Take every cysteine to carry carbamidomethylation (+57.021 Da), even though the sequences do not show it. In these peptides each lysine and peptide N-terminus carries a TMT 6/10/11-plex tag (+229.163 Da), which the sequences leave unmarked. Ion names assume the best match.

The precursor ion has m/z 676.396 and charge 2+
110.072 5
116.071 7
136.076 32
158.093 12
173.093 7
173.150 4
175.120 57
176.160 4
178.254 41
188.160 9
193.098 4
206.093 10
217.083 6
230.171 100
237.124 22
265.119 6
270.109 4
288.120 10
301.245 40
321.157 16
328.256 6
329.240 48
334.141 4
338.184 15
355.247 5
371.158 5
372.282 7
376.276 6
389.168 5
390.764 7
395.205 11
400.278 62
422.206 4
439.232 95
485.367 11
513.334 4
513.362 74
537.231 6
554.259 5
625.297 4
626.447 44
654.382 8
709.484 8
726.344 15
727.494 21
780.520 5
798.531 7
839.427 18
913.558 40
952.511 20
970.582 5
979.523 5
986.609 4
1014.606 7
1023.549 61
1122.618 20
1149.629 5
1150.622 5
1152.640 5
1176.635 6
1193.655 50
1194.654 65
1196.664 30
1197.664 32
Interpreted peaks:
y1+: 175.120
y2+: 338.184
y3+: 439.232
y4+: 554.259
y5+: 625.297
y6+: 726.344
y7+: 839.427
y8+: 952.511
y9+: 1023.549
b1+: 329.240
b2+: 400.278
b3+: 513.362
b4+: 626.447
b5+: 727.494
b6+: 798.531
b7+: 913.558
b8+: 1014.606
y1-NH3+: 158.093
y2-NH3+: 321.157
y3-NH3+: 422.206
y4-NH3+: 537.231
b5-H2O+: 709.484
b6-H2O+: 780.520
a1+: 301.245
a2+: 372.282
a3+: 485.367
a8+: 986.609
internal-TA: 173.093
internal-DT: 217.083
internal-TY-CO: 237.124
internal-TY: 265.119
internal-TAD-H2O: 270.109
internal-TAD: 288.120
internal-TADT: 389.168
Y immonium: 136.076
tag ion: 230.171
First choice: VALITADTYR (0.99)
Matched intensity: 71% | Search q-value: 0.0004 | Protein match: Flagellar biosynthesis protein FlhF (Dhaf_4133, B8FTQ0) | Species: Desulfitobacterium hafniense | Order taken from the database: none

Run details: The sample analysed here came from Desulfitobacterium hafniense DCB-2. Experimental condition: strain: DCB-2; material: cells; extract: OFF-Gel peptide fraction; fraction: 04. Enzyme: trypsin. The peptide ions were fragmented by HCD; the mass spectrometer was Orbitrap Fusion Lumos.